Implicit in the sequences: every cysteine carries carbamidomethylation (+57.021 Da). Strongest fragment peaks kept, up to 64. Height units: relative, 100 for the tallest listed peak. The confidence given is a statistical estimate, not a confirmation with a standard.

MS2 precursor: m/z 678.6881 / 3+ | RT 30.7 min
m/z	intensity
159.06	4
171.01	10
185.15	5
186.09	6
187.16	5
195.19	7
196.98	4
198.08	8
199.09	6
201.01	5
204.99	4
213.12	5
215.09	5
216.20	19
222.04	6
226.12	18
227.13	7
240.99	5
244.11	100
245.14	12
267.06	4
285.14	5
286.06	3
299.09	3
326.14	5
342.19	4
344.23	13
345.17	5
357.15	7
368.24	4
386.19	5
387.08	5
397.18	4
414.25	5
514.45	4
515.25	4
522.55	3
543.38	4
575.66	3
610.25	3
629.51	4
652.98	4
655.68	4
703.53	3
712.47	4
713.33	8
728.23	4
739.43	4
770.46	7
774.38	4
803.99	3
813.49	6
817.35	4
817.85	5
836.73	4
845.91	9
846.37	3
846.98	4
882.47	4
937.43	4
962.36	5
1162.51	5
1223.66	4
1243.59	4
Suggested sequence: SKQGLDSFDTGKGAGDLLPK [very likely]
Mods: none
Monoisotopic mass: 2033.0429 Da
Error: -0.2 ppm
Intensity explained: 45%
Backbone bonds with an ion: 7 of 19
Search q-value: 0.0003
Neutral mass: 2033.042 Da
Order not fixed by the main ion series: S1-K2, G4-L5, S7-K12, A14-L18, P19-K20
Matched peaks: b2-18 at 198.08, b2 at 216.20, y2-18 at 226.12, y2 at 244.11, b3-18 at 326.14, b3 at 344.23, b5 at 514.45, b6 at 629.51, y14^2+ at 703.53, y7 at 713.33, y8 at 770.46, y17^2+ at 845.91

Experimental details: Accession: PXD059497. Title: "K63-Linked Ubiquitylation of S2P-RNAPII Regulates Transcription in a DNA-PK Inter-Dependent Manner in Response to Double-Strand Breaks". Species sampled: Homo sapiens. Digestion of the proteins employed trypsin. Recorded with HCD fragmentation (instrument: Orbitrap Fusion Lumos). Fragment masses are of low resolution, good to about 0.5 m/z.